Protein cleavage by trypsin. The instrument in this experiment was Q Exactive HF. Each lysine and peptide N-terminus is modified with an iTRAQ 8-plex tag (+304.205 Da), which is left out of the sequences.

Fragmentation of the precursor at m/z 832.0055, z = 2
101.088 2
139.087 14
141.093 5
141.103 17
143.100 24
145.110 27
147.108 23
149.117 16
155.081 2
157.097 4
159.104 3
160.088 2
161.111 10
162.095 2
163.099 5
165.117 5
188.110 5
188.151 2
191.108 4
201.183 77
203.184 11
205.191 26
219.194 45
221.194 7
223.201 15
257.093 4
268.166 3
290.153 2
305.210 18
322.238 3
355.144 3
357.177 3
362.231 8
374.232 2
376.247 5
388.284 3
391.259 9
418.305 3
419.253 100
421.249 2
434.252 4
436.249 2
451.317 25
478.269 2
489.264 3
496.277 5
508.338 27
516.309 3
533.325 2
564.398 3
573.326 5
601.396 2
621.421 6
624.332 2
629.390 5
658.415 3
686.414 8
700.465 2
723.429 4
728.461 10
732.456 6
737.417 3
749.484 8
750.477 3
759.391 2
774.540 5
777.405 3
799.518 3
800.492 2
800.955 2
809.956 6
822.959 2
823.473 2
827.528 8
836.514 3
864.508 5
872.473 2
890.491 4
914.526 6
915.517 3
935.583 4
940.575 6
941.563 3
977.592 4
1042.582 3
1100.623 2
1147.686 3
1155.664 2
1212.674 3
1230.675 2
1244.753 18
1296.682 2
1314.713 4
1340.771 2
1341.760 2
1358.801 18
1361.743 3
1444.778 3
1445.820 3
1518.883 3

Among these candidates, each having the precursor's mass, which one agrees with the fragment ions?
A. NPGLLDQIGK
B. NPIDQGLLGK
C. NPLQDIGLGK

Choice A, NPGLLDQIGK. The number of matched b and y ions is 16 for A, 12 for B and 12 for C.

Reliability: 99%
Assigned peaks:
mz,ion
268.166,int(PGL)
305.210,cleaved tag
357.177,int(LDQ)
391.259,a(1)
419.253,b(1)
451.317,y(1)
496.277,int(PGLLD)
508.338,y(2)
516.309,b(2)
573.326,b(3)
621.421,y(3)
624.332,int(PGLLDQ)
658.415,a(4)
686.414,b(4)
732.456,y(4)-NH3
749.484,y(4)
864.508,y(5)
914.526,b(6)
977.592,y(6)
1042.582,b(7)
1147.686,y(8)
1155.664,b(8)
1212.674,b(9)
1244.753,y(9)
Probable second peptide in the scan: GGPLVVISQGK (2+, m/z 832.02): b(4) 629.390, y(4) 723.429, b(5) 728.461, b(6) 827.528, y(5) 836.514, y(6) 935.583